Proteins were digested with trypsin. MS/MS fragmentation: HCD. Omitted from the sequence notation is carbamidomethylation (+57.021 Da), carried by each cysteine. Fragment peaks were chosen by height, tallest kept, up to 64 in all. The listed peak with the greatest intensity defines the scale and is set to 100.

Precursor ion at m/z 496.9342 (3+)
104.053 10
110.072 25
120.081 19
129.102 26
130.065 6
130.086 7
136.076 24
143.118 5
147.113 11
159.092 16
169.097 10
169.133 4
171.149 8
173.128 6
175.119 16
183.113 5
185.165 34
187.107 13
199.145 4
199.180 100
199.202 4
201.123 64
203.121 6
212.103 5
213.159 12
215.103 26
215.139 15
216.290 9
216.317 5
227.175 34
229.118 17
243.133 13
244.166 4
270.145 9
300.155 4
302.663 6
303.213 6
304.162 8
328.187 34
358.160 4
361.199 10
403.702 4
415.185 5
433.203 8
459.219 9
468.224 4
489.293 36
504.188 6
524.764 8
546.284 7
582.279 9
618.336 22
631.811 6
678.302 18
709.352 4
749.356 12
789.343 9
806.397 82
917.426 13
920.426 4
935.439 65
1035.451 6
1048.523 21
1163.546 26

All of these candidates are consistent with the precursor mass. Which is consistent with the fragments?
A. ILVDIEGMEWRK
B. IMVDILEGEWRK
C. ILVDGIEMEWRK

A: ILVDIEGMEWRK.

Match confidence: firm, 99%
Ions assigned: imm M at 104.053; y1-18 at 129.102; y1-17 at 130.086; y1 at 147.113; imm W at 159.092; int. LV-28 at 185.165; int. VD-28 at 187.107; a2 at 199.180; int. DI-28 at 201.123; int. LV at 213.159; int. VD at 215.103; int. IE-28 at 215.139; b2 at 227.175; int. DI at 229.118; int. IE at 243.133; int. IEG at 300.155; y2 at 303.213; int. LVD at 328.187; int. DIE at 358.160; y6^2+ at 403.702; int. DIEG at 415.185; y7-18^2+ at 459.219; y7^2+ at 468.224; y3 at 489.293; int. GMEW at 504.188; y8^2+ at 524.764; y9^2+ at 582.279; y4 at 618.336; y10^2+ at 631.811; y6 at 806.397; y7-18 at 917.426; y7 at 935.439; y8 at 1048.523; y9 at 1163.546